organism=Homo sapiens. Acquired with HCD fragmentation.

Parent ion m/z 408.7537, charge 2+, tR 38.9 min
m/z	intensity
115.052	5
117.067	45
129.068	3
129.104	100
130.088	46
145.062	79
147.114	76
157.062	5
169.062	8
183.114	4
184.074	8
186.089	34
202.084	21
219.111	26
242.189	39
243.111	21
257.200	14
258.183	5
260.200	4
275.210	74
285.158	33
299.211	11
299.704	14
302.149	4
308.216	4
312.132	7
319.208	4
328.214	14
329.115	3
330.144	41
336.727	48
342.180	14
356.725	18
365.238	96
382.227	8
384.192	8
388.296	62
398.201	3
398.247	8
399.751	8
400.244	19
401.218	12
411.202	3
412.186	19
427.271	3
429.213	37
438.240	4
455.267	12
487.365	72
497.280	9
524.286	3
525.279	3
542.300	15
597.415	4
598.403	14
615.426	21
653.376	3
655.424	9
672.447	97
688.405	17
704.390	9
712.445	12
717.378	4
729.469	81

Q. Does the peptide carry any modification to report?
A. None.

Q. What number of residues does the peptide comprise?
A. 8 residues in total.

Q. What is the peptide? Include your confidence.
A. SGGQVLKK
How sure: 99%

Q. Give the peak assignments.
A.
GG internal 115.052
a2+ 117.067
y1-H2O+ 129.104
y1-NH3+ 130.088
b2+ 145.062
y1+ 147.114
b3-H2O+ 184.074
GQ internal 186.089
b3+ 202.084
LK internal 242.189
GGQ internal 243.111
y2-H2O+ 257.200
y2-NH3+ 258.183
y2+ 275.210
GQV internal 285.158
y5-NH3++ 299.704
a4+ 302.149
y5++ 308.216
b4-H2O+ 312.132
y6-NH3++ 328.214
b4+ 330.144
y6++ 336.727
GGQV internal 342.180
y7-NH3++ 356.725
y7++ 365.238
y3+ 388.296
GQVL internal 398.247
precursor-H2O++ 399.751
precursor-NH3++ 400.244
a5+ 401.218
b5-H2O+ 411.202
b5-NH3+ 412.186
b5+ 429.213
y4+ 487.365
b6-H2O+ 524.286
b6+ 542.300
y5-NH3+ 598.403
y5+ 615.426
y6-NH3+ 655.424
y6+ 672.447
y7-NH3+ 712.445
y7+ 729.469